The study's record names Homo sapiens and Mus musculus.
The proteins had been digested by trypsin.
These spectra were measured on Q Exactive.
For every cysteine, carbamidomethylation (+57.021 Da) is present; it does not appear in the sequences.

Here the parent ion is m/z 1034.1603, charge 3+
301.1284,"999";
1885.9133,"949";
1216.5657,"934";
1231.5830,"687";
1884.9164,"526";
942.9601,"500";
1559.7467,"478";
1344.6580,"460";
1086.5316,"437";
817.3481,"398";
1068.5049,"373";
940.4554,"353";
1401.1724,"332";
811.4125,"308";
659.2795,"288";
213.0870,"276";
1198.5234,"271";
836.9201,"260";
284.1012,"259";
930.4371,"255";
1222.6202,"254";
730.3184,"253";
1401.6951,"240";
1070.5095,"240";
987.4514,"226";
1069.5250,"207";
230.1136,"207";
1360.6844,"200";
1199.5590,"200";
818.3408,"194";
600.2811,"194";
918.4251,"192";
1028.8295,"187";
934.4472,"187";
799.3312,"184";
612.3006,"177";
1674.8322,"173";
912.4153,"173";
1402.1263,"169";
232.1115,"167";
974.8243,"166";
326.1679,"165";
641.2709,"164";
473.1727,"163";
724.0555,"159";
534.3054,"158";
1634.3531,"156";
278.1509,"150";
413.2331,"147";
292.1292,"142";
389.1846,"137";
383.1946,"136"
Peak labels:
278.1509 → y2+
534.3054 → y4+
811.4125 → y6+
940.4554 → y7+
1068.5049 → y8+
1231.5830 → y9+
1344.6580 → y10+
1559.7467 → y13+
836.9201 → y14++
1884.9164 → y16+
942.9601 → y16++
301.1284 → b2+
473.1727 → b4+
659.2795 → b6+
730.3184 → b7+
817.3481 → b8+
930.4371 → b9+
987.4514 → b10+
1216.5657 → b12+
389.1846 → y3-NH3+
934.4472 → y16-NH3++
641.2709 → b6-H2O+
799.3312 → b8-H2O+
912.4153 → b9-H2O+
213.0870 → int PD
230.1136 → int TQ
292.1292 → int YQ
326.1679 → int PDL
383.1946 → int PDLG
1885.9133 → y16+ isotope
Sequence: YHGDSVASLGTQPDLGSALYQENYKQMK
Estimated confidence: 99%
Mods: none; Elemental formula: C135H206N36O46S; Precursor mass error: -0.5 ppm; Share of listed intensity explained: 69%; Species: Homo sapiens; Precursor neutral mass: 3099.459 Da; Termini: one end was not made by the enzyme; Order not fixed by the main ion series: Y1-H2, G3-D4, S5-V6, T11-Q12, P13-D14, G16-A18, N23-Y24, K25-Q26, M27-K28